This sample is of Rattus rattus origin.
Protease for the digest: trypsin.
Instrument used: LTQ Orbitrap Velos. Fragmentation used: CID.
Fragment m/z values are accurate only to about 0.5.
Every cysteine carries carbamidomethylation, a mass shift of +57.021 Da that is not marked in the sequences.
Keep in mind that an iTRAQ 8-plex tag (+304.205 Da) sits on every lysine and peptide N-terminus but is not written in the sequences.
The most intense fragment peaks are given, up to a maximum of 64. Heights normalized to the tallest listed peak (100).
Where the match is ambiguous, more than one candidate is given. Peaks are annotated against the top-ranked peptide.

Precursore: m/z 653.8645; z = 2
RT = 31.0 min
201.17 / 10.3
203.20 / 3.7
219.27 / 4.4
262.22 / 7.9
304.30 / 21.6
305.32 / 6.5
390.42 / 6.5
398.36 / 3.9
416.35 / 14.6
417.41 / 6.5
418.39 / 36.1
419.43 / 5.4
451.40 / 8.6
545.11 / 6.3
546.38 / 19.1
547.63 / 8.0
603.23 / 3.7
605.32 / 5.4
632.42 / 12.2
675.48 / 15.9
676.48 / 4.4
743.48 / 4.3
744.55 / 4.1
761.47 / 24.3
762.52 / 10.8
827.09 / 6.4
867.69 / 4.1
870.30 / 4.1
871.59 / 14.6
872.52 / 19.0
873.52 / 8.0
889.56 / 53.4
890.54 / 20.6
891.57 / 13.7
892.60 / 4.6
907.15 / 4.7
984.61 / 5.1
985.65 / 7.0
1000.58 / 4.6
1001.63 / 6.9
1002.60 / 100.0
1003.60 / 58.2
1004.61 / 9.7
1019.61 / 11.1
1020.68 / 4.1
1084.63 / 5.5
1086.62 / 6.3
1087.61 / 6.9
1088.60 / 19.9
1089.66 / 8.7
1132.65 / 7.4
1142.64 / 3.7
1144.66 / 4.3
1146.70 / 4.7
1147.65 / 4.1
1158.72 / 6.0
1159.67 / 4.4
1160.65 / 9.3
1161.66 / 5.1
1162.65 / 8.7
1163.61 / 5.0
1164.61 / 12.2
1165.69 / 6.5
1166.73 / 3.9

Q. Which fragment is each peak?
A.
ion	m/z
y(3)	416.35
y(5)	632.42
y(6)	761.47
y(7)	889.56
b(1)	418.39
b(2)	546.38
b(3)	675.48
b(4)	762.52
b(5)	891.57
b(6)	1019.61
b(7)	1132.65
y(3)-18	398.36
y(6)-18	743.48
y(7)-18	871.59
y(7)-17	872.52
b(6)-18	1001.63
b(6)-17	1002.60
a(1)	390.42
b(1) iso1	419.43
b(3) iso1	676.48
y(7) iso1	890.54
b(5) iso1	892.60
b(6)-17 iso1	1003.60
b(6) iso1	1020.68

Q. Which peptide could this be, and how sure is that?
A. LQESEQLR
ID confidence: confident, 99%

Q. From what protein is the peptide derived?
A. Chitobiosyldiphosphodolichol beta-mannosyltransferase (Alg1, D4A5S6, Rattus norvegicus), residues 441 to 448.

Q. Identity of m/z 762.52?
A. That's b(4) at m/z 762.52, in other words the first 4 residues (LQES), charge 1+.

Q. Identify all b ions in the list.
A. b1, b2, b3, b4, b5, b6 and b7.

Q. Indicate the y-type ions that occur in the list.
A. y3, y5, y6 and y7.